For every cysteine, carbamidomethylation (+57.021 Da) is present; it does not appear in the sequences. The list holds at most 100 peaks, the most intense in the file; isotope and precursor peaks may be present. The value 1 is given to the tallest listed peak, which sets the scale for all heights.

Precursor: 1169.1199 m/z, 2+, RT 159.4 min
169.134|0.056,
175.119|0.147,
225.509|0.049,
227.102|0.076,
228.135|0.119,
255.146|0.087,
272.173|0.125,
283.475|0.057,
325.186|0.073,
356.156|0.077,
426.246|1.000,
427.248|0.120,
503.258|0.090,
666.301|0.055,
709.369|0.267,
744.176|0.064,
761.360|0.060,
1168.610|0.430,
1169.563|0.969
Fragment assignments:
y1	175.119
int. PE	227.102
b2	228.135
y2-17	255.146
y2	272.173
b3	325.186
y4	426.246
y4 iso1	427.248
y7	709.369
Call: VQPVGPELHASATLIDPADPGPR
How sure: strong
Mass error: +5.5 ppm; Explained intensity: 51%; Bond coverage: 6 of 22; Protein match: Cilia- and flagella-associated protein 61 (CFAP61, A8IF44); Species: Chlamydomonas reinhardtii; Observed mass: 2336.225 Da; Peptide ends: one end was not made by the enzyme

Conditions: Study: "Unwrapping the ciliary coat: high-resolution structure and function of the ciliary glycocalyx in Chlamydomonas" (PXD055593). Sample: Chlamydomonas reinhardtii. Proteins were subjected to digestion with trypsin. The mass spectrometer used was Q Exactive HF, with HCD as the fragmentation method.